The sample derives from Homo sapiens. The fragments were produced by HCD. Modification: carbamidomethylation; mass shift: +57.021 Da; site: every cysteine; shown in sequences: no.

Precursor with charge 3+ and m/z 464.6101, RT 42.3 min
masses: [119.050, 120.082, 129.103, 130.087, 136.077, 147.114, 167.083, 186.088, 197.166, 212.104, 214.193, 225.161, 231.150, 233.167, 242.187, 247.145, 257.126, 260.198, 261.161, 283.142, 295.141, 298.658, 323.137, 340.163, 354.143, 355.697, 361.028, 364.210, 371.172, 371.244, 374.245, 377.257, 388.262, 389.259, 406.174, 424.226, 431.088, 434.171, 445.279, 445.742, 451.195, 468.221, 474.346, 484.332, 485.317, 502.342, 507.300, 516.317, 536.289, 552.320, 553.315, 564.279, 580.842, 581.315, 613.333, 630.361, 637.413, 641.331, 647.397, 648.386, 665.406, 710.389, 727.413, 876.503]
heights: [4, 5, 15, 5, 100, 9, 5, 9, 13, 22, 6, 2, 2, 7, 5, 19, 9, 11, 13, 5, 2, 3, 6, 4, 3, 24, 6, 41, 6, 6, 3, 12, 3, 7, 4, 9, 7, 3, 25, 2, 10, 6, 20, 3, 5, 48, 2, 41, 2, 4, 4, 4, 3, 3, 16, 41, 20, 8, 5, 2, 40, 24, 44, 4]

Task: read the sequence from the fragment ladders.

Precursor record: m/z 464.6101 | charge 3+ | neutral mass 1390.808 Da.

The y series is read from the C-terminus and starts from water plus a proton (19.018):
y1 147.114: +128.096 = K
y2 260.198: +113.084 = L/I
y3 388.262: +128.064 = Q
y4 445.279: +57.017 = G
y5 516.317: +71.038 = A
y6 630.361: +114.044 = N
y7 727.413: +97.052 = P
From the last y ion up to MH+: 664.40 = unidentified residues

For the b series, read from the N-terminus and start from a proton (1.007):
b2 242.187: +241.180 = a gap that could be K + L/I
b3 389.259: +147.072 = F
b4 502.342: +113.083 = L/I
b5 665.406: +163.064 = Y
b7 876.503: +211.097 = a gap that could be N + P

That gives [241.180]FLYPNAGQLK; these steps do not settle the rest. L stands for leucine or isoleucine, which have the same mass.

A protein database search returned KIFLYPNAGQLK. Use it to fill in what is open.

Gap 241.180 -> KI (241.179)
The whole peptide comes to 1390.797 Da, against 1390.808 measured.

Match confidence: secure
Fragment ions: 120.08 (immonium F), 129.10 (y1-H2O), 130.09 (y1-NH3), 136.08 (immonium Y), 147.11 (y1), 186.09 (int. NA), 212.10 (int. PN), 214.19 (a2), 225.16 (b2-NH3), 233.17 (int. IF-CO), 242.19 (b2), 257.13 (int. AGQ), 260.20 (y2), 261.16 (int. IF), 283.14 (int. PNA), 340.16 (int. PNAG), 355.70 (y7-NH3^2), 364.21 (y7^2), 371.17 (int. NAGQ), 371.24 (b3-H2O), 374.25 (int. IFL), 388.26 (y3), 389.26 (b3), 424.23 (int. FLY), 445.28 (y4), 445.74 (y8^2), 468.22 (int. PNAGQ), 474.35 (a4), 484.33 (b4-H2O), 485.32 (b4-NH3), 502.34 (b4), 516.32 (y5), 613.33 (y6-NH3), 630.36 (y6), 637.41 (a5), 647.40 (b5-H2O), 648.39 (b5-NH3), 665.41 (b5), 710.39 (y7-NH3), 727.41 (y7), 876.50 (b7)